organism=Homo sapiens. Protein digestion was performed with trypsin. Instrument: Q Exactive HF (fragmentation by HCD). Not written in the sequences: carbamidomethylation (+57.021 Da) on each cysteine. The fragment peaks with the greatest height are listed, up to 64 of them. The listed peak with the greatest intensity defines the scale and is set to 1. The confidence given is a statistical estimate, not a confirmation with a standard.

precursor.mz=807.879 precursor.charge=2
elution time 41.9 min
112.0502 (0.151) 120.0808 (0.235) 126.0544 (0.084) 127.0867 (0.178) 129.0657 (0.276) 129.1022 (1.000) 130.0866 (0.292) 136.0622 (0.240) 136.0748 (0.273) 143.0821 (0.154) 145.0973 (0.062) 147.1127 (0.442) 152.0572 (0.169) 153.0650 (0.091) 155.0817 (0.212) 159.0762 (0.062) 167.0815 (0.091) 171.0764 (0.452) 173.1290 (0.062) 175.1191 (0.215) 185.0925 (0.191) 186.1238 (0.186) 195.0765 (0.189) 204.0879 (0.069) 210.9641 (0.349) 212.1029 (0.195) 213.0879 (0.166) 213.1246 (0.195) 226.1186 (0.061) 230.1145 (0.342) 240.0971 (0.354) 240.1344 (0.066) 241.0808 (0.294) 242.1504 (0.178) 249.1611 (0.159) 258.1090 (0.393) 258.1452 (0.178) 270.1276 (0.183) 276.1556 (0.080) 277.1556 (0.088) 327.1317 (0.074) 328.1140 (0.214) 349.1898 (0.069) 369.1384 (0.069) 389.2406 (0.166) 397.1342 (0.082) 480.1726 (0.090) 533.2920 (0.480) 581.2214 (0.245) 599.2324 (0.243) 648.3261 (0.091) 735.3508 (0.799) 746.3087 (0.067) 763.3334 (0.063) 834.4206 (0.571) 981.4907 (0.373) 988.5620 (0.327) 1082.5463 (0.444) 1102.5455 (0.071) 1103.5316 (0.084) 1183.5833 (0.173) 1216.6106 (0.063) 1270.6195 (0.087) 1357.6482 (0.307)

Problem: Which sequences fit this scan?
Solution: QESSTTFVSDGSLEK
P(correct): 99%
Could also be: none close

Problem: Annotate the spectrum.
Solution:
* 120.0808 = immonium F
* 129.1022 = y1-H2O
* 130.0866 = y1-NH3
* 147.1127 = y1
* 230.1145 = a2
* 240.0971 = b2-H2O
* 241.0808 = b2-NH3
* 258.1090 = b2
* 258.1452 = y2-H2O
* 276.1556 = y2
* 327.1317 = b3-H2O
* 328.1140 = b3-NH3
* 389.2406 = y3
* 533.2920 = y5
* 648.3261 = y6
* 735.3508 = y7
* 763.3334 = b7-H2O
* 834.4206 = y8
* 981.4907 = y9
* 1082.5463 = y10
* 1183.5833 = y11
* 1270.6195 = y12
* 1357.6482 = y13

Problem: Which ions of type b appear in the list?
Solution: b2.

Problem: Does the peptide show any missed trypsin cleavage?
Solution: No.

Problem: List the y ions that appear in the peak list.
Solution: y1, y2, y3, y5, y6, y7, y8, y9, y10, y11, y12 and y13.